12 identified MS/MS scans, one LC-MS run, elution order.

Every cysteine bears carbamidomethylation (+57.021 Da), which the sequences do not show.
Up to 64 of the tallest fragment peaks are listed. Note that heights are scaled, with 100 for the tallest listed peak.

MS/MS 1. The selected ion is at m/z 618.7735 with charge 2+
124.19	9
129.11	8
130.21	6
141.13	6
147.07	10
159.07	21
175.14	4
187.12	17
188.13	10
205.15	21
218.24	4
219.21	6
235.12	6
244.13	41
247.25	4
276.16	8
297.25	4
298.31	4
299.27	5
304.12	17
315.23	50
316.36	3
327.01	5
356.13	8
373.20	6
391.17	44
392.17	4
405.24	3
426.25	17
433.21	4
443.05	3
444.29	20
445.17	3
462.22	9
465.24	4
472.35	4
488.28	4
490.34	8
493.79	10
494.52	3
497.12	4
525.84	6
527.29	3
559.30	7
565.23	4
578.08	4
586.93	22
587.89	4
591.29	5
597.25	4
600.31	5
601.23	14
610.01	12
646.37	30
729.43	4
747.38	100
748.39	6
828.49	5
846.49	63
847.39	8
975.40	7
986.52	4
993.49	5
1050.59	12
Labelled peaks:
129.11 → y1-H2O
147.07 → y1
159.07 → a2
187.12 → b2
218.24 → y2
244.13 → b3
297.25 → y3-H2O
298.31 → y3-NH3
315.23 → y3
373.20 → b4-H2O
391.17 → b4
392.17 → b4 13C
426.25 → y4-H2O
444.29 → y4
445.17 → y4 13C
462.22 → a5
472.35 → b5-H2O
490.34 → b5
525.84 → y10^2+
559.30 → y5
591.29 → b6
610.01 → prec-H2O^2+
646.37 → y6
729.43 → y7-H2O
747.38 → y7
748.39 → y7 13C
828.49 → y8-H2O
846.49 → y8
847.39 → y8 13C
975.40 → y9-H2O
993.49 → y9
1050.59 → y10
Possible peptides: {"DAGM(ox)VTSDEPAK": 0.99}
Precursor error: -1.2 ppm | Cleavages seen: 10 of 11 | Residues whose order the peaks leave open: D1-A2

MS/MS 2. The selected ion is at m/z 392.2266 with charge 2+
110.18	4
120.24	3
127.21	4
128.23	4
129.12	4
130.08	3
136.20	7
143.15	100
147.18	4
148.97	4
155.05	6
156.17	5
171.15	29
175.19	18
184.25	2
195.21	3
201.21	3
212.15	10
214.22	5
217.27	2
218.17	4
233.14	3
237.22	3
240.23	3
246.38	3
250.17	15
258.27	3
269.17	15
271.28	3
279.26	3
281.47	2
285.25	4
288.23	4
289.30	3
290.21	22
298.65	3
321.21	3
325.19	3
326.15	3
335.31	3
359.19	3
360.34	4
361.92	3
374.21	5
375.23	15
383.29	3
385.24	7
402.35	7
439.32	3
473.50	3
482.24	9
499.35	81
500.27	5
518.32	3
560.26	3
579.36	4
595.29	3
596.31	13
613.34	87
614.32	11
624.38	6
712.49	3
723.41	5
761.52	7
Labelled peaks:
143.15 → a2
171.15 → b2
175.19 → y1
250.17 → y4^2+
285.25 → b3
288.23 → y2
385.24 → y3-NH3
402.35 → y3
482.24 → y4-NH3
499.35 → y4
500.27 → y4 13C
596.31 → y5-NH3
613.34 → y5
614.32 → y5 13C
712.49 → y6
Possible peptides: {"AVNPNIR": 0.99}
Precursor error: -1.6 ppm | Cleavages seen: 6 of 6 | Residues whose order the peaks leave open: none

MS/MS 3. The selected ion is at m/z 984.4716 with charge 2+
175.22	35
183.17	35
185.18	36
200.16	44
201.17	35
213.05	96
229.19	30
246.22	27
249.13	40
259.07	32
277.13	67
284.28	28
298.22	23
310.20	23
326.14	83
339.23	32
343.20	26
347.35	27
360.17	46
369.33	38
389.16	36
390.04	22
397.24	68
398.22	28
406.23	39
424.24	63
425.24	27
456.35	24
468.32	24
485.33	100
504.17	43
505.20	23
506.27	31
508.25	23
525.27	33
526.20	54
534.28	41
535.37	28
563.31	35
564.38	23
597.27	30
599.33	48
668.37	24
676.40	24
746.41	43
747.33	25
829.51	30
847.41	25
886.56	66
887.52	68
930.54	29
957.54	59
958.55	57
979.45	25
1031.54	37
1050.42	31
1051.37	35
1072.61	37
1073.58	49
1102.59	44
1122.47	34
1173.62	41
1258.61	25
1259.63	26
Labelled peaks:
175.22 → y1
246.22 → y2
249.13 → a2
259.07 → b2-H2O
277.13 → b2
347.35 → y3
406.23 → b3-H2O
424.24 → b3
508.25 → b4-NH3
525.27 → b4
563.31 → y5
676.40 → y6
886.56 → y8
957.54 → y9
1072.61 → y10
1258.61 → y12
Possible peptides: {"M(ox)EFTGQSVDAPLLSETAR": 0.99}
Precursor error: -1.0 ppm | Cleavages seen: 12 of 17 | Residues whose order the peaks leave open: M1-E2, G5-Q6, S7-V8, P11-L12, S14-E15

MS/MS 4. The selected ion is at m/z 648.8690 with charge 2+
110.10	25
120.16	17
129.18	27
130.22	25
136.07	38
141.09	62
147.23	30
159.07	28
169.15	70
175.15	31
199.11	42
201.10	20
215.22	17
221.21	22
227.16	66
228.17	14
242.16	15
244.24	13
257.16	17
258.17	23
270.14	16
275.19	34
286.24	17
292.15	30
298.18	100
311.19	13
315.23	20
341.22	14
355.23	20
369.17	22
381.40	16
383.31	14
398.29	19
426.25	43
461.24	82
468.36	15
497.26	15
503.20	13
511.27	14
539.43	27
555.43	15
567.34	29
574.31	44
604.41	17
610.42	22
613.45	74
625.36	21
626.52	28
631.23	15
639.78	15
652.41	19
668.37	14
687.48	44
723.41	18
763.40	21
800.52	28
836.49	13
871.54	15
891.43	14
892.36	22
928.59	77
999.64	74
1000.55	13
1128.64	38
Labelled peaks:
129.18 → y1-H2O
141.09 → a2
147.23 → y1
159.07 → immonium W
169.15 → b2
257.16 → y2-H2O
258.17 → y2-NH3
270.14 → a3
275.19 → y2
298.18 → b3
341.22 → a4
369.17 → b4
398.29 → a5
426.25 → b5
461.24 → y3
497.26 → b6
574.31 → y4
610.42 → b7
613.45 → y11^2+
639.78 → prec-H2O^2+
687.48 → y5
723.41 → b8
800.52 → y6
836.49 → b9
871.54 → y7
928.59 → y8
999.64 → y9
1000.55 → y9 13C
1128.64 → y10
Possible peptides: {"APEAGALLIWQK": 0.99}
Precursor error: -0.3 ppm | Cleavages seen: 11 of 11 | Residues whose order the peaks leave open: none

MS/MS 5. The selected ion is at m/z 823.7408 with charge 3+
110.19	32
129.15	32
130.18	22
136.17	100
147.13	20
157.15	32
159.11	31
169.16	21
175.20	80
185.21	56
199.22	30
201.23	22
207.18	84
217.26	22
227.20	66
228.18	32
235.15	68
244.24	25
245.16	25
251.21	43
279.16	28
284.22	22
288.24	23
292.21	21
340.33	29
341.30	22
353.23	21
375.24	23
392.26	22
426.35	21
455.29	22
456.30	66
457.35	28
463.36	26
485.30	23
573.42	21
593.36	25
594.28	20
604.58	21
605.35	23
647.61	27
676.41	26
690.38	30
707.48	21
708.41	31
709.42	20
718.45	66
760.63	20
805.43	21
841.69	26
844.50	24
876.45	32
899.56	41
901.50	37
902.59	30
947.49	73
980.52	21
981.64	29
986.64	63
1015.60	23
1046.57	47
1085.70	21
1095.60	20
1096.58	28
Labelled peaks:
110.19 → immonium H
136.17 → immonium Y
157.15 → y1-H2O
159.11 → immonium W
175.20 → y1
207.18 → a2
235.15 → b2
288.24 → y2
456.30 → y4
457.35 → y4 13C
463.36 → b4
593.36 → y5
605.35 → b11^2+
690.38 → y6-NH3
707.48 → y6
844.50 → y7 or y15^2+
901.50 → y8
1096.58 → y10-NH3
Possible peptides: {"AYIDYVGSWGPM(ox)VLGHNHPAIR": 0.90}
Precursor error: -2.2 ppm | Cleavages seen: 9 of 21 | Residues whose order the peaks leave open: A1-Y2, I3-D4, Y5-P11, M12-L14, G15-H16, P19-A20

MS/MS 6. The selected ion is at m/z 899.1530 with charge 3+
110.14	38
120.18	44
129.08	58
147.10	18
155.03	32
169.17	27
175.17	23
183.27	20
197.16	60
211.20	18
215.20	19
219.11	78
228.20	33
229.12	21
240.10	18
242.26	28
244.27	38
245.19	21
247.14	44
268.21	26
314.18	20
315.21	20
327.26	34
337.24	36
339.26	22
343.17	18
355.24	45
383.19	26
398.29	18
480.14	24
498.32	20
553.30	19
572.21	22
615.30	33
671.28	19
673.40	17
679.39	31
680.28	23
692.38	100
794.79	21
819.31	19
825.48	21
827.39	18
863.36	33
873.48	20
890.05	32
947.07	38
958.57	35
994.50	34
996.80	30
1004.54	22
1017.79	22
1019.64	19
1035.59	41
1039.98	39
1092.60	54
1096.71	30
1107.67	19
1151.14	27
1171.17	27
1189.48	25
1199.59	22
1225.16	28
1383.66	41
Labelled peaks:
110.14 → immonium H
120.18 → immonium F
175.17 → y1
242.26 → b2
327.26 → a3
337.24 → b3-H2O
355.24 → b3
615.30 → y11^2+ or y17^3+
692.38 → y13^2+
825.48 → y7
1035.59 → y9
1092.60 → y10
1171.17 → y22^2+
1199.59 → b11
1383.66 → y13
Possible peptides: {"KLLPLGDDVTFIPGHGPLSTLGYER": 0.90}
Precursor error: -0.3 ppm | Cleavages seen: 8 of 24 | Residues whose order the peaks leave open: K1-L2, P4-F11, P13-H15, P17-L18, S19-E24

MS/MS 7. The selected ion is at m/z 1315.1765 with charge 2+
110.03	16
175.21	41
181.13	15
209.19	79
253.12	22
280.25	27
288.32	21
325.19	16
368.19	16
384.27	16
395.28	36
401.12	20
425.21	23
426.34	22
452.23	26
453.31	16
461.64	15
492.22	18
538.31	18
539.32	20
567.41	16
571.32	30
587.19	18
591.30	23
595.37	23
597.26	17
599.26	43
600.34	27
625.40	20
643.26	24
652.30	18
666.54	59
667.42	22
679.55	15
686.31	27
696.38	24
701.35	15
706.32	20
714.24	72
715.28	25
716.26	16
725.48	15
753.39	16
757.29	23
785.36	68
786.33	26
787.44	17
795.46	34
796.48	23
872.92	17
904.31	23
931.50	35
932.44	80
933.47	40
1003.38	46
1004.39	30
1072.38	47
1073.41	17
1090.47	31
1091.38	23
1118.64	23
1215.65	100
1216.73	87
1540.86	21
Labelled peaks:
110.03 → immonium H
175.21 → y1
181.13 → a2
209.19 → b2
280.25 → b3
288.32 → y2
395.28 → b4
425.21 → y3
452.23 → b5
538.31 → y4
571.32 → a6
595.37 → y5
599.26 → b6
666.54 → y6
667.42 → y6 13C
686.31 → a7
696.38 → b7-H2O
714.24 → b7
715.28 → b7 13C
757.29 → a8
785.36 → b8
786.33 → b8 13C
795.46 → y7
904.31 → a9
932.44 → b9
933.47 → b9 13C
1003.38 → b10
1004.39 → b10 13C
1072.38 → b11-H2O
1073.41 → b11-H2O 13C
1090.47 → b11
1091.38 → b11 13C
1118.64 → y10
1215.65 → y11
1216.73 → y11 13C
Possible peptides: {"AHADGFDAFASPNLPPLLEAGIHIR": 0.99}
Precursor error: -2.4 ppm | Cleavages seen: 19 of 24 | Residues whose order the peaks leave open: A1-H2, P12-L14, P16-L18

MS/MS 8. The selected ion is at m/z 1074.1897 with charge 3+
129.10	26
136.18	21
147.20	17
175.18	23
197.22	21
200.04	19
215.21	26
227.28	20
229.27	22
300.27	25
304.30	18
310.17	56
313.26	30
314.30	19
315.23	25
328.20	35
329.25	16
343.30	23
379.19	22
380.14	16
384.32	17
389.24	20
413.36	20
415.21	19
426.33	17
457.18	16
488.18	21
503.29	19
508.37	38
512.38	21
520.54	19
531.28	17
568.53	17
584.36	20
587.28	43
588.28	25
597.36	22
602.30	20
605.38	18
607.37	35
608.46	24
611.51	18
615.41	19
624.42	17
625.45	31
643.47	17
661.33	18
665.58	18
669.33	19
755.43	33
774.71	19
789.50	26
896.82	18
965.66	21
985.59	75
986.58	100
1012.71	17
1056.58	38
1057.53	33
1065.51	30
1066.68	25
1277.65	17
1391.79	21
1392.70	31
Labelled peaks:
147.20 → y1
503.29 → y4-NH3
520.54 → y4
607.37 → y11^2+
755.43 → b8
774.71 → b16-H2O^2+
965.66 → y9
Possible peptides: {"AAAGSHIM(ox)LGAQNVDLNLSGAFTGETSAEMLK": 0.90}
Precursor error: -2.1 ppm | Cleavages seen: 5 of 31 | Residues whose order the peaks leave open: A1-M8, L9-A21, F22-T23, G24-A28, E29-L31

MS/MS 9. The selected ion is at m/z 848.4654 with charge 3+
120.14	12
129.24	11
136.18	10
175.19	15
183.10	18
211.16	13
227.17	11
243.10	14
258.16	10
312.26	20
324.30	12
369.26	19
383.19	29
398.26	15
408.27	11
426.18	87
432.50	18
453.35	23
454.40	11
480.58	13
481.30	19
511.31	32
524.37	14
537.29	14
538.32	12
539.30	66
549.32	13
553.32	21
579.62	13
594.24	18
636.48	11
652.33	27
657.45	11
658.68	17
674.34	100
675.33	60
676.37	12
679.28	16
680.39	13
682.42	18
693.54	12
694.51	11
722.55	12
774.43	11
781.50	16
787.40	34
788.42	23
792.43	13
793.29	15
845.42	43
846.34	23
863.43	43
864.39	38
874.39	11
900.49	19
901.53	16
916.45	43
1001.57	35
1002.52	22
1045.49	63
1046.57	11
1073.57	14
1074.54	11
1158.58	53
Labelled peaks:
258.16 → y3-NH3
432.50 → b8^2+
537.29 → b10^2+
579.62 → y12^2+
658.68 → b12^2+
674.34 → y7
679.28 → b6
722.55 → b14^2+
774.43 → b7-H2O
787.40 → y8
792.43 → b7 or y16^2+
845.42 → b8-H2O
846.34 → b8-H2O 13C
863.43 → b8
900.49 → y9
1001.57 → y10
1002.52 → y10 13C
1073.57 → b10
1074.54 → b10 13C
Possible peptides: {"QHNDAILAPLIEAGVTLLPNTSGAK": 0.99}
Precursor error: -0.4 ppm | Cleavages seen: 10 of 24 | Residues whose order the peaks leave open: Q1-I6, L7-A8, P9-L10, I11-E12, P19-K25

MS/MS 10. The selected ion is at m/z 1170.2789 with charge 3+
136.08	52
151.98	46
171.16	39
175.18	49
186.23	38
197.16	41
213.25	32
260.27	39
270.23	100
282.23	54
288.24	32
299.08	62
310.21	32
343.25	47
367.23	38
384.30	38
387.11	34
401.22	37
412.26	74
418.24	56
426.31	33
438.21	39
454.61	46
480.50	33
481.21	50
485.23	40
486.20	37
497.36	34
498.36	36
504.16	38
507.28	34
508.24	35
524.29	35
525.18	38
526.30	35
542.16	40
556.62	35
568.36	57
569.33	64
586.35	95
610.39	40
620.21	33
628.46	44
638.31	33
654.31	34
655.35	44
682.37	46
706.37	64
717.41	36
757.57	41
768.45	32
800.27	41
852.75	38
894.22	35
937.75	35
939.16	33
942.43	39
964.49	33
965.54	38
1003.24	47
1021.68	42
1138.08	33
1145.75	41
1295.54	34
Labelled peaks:
175.18 → y1 or b2
260.27 → a3 or y5^2+
288.24 → b3
401.22 → b4
418.24 → y4
586.35 → b6
620.21 → y6
757.57 → y7
937.75 → y27^3+
942.43 → y9
1021.68 → y20^2+
Possible peptides: {"SSLLNALLGLQDEILTNDVSNVSGLGQHTTTAAR": 0.90}
Precursor error: -0.6 ppm | Cleavages seen: 9 of 33 | Residues whose order the peaks leave open: S1-L3, N5-A6, L8-I14, L15-L25, G26-Q27, T31-R34

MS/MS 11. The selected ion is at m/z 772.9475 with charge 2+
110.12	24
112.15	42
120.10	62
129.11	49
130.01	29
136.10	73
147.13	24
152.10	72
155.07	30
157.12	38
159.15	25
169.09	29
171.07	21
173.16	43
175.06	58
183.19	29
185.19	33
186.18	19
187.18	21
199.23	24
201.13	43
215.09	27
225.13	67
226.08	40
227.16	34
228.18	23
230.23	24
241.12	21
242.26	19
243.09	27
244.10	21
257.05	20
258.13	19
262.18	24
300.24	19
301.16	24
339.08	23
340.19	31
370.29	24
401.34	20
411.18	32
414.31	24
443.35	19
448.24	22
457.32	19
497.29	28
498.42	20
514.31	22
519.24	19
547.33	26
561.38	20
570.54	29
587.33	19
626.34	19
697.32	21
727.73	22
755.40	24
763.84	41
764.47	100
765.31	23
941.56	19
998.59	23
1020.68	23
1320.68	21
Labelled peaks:
120.10 → immonium F
129.11 → a1
157.12 → y1-H2O
175.06 → y1
370.29 → y3-NH3
401.34 → b4-NH3
519.24 → a5
547.33 → b5
587.33 → y5
626.34 → y6-H2O
763.84 → prec-H2O^2+
941.56 → b10-NH3
998.59 → y10
Possible peptides: {"RFGGEAVLAGSIIVR": 0.90}
Precursor error: -1.9 ppm | Cleavages seen: 3 of 14 | Residues whose order the peaks leave open: R1-E5, A6-G10, S11-V14

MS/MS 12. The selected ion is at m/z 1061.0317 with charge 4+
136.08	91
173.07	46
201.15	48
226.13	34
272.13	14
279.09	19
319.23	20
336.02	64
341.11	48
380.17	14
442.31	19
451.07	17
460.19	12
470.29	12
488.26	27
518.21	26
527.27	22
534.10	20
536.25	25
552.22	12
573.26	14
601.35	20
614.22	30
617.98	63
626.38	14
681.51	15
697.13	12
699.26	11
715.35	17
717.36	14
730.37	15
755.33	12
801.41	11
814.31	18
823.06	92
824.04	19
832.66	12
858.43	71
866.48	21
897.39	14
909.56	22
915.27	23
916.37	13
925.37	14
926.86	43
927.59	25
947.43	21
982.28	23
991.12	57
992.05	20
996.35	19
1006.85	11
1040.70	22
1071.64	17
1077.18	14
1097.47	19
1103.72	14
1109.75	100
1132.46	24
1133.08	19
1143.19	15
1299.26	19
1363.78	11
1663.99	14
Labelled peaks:
136.08 → immonium Y
173.07 → a2
201.15 → b2
272.13 → y2
336.02 → a3
518.21 → b5-H2O
534.10 → y9^2+
536.25 → b5
617.98 → y11^2+
699.26 → b6
717.36 → y13^2+
814.31 → b7
823.06 → y15^2+ or b14^2+
858.43 → y16^2+ or b15^2+
897.39 → b8-H2O
909.56 → y25^3+
915.27 → b8
916.37 → b8 13C
947.43 → y26^3+
991.12 → y18^2+
996.35 → y27^3+
1040.70 → y19^2+
1097.47 → y20^2+
1109.75 → y30^3+
1132.46 → y21^2+
1299.26 → b23^2+ or y24^2+
1363.78 → y25^2+
1663.99 → y30^2+
Possible peptides: {"SLYGDYDTPQDFLEAFDALVQHAPNAQPALQAVINRPR": 0.99}
Precursor error: -0.0 ppm | Cleavages seen: 16 of 37 | Residues whose order the peaks leave open: S1-L2, Y3-D5, P9-D11, E14-D17, Q21-N25, A26-Q27, P28-A29, L30-R36, P37-R38

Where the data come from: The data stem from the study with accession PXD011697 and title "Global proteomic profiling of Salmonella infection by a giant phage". Sample details: organism: Salmonella enterica serovar Typhimurium; material: cells; medium: M9CA medium with glucose. Digestion enzyme: trypsin. Instrument: Orbitrap Fusion Lumos. Low-resolution MS/MS; allow 0.5 m/z on fragment masses.